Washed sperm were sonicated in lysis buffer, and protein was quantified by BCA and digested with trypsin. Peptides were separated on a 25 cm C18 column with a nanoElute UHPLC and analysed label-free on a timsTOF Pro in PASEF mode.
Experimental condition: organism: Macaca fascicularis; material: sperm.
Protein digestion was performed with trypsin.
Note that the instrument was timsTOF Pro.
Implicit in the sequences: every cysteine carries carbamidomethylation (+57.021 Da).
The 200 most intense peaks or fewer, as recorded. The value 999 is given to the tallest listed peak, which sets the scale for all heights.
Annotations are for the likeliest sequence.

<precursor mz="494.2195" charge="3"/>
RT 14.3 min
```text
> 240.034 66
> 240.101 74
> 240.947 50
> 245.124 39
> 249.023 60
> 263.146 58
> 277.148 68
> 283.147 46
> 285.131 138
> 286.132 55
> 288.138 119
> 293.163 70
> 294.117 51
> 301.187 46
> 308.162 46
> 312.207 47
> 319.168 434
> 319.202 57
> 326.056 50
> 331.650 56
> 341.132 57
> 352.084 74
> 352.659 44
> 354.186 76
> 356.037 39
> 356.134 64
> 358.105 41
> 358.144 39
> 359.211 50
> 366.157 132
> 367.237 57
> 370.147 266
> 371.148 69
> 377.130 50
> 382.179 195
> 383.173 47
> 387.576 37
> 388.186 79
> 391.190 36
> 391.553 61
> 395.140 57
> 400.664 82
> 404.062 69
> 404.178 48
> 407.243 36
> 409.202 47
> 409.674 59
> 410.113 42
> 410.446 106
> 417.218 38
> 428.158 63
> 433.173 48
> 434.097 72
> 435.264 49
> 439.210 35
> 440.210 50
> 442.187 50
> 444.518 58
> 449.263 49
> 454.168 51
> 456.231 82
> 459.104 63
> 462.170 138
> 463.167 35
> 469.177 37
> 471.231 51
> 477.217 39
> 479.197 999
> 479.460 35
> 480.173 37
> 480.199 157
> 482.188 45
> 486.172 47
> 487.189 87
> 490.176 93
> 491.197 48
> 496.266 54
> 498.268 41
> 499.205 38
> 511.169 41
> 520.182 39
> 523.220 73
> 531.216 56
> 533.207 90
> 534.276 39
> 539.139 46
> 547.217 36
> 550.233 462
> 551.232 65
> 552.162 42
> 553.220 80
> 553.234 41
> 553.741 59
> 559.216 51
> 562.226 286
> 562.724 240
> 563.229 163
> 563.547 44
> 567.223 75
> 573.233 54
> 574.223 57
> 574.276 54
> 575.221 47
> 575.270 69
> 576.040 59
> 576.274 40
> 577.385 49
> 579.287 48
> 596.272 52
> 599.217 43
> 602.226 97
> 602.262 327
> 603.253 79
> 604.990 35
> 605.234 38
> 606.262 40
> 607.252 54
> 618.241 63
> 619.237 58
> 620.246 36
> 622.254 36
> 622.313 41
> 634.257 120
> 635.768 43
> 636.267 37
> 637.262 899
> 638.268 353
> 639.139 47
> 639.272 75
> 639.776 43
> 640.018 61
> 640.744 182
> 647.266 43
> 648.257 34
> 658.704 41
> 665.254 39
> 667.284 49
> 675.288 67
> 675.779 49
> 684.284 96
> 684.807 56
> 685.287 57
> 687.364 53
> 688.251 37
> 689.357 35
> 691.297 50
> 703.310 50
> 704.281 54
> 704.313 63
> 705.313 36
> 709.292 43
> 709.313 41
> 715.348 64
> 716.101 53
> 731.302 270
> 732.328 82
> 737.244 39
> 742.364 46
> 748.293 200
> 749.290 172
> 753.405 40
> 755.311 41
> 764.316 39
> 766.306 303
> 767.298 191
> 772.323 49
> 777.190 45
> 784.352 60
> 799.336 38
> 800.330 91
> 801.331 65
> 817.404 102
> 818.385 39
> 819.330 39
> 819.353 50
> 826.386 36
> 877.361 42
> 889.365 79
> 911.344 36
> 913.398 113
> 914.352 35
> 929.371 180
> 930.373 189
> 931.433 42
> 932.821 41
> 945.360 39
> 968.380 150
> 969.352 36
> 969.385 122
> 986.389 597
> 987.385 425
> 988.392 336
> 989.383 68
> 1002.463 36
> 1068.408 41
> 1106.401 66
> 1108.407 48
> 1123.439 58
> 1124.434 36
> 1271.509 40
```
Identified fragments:
- y_3, 319.168
- y_4, 479.197
- y_4 2+, 240.101
- y_5, 550.233
- y_6, 637.262
- y_7, 766.306
- y_8, 929.371
- y_9, 986.389
- y_10, 1123.439
- y_10 2+, 562.226
- y_12 2+, 684.284
- b_6, 715.348
- b_9, 1002.463
- y_4-NH3, 462.170
- y_5-NH3, 533.207
- y_7-H2O, 748.293
- y_9-H2O, 968.380
- y_9-NH3, 969.352
- y_10-H2O 2+, 553.220
- y_12-H2O 2+, 675.288
- y_12-NH3 2+, 675.779
- b_5-H2O, 534.276
- b_7-H2O, 826.386
- b_8-H2O, 913.398
- internal PF, 245.124
- internal FH, 285.131
- internal HGY, 358.144
- internal PFH, 382.179
- internal HGYE, 487.189
- internal PFHGY, 602.262
- internal PFHGYE, 731.302
- internal FH isotope, 286.132
- y_4 isotope, 480.199
- y_5 isotope, 551.232
- y_10 2+ isotope, 562.724
- y_10 2+ 2nd isotope, 563.229
- y_6 isotope, 638.268
- y_6 2nd isotope, 639.272
- y_7-H2O isotope, 749.290
- y_8 isotope, 930.373
- y_9-H2O isotope, 969.385
- y_9 isotope, 987.385
- y_9 2nd isotope, 988.392
- y_10 isotope, 1124.434
Candidate sequences:
* LPFHGYESACSGR - high, 99%
Modifications: only the fixed ones
Elemental formula: C64H93N19O20S
Calculated monoisotopic mass: 1479.6565 Da
Precursor error: -13.4 ppm
Explained intensity: 51%
Cleavages seen: 9 of 12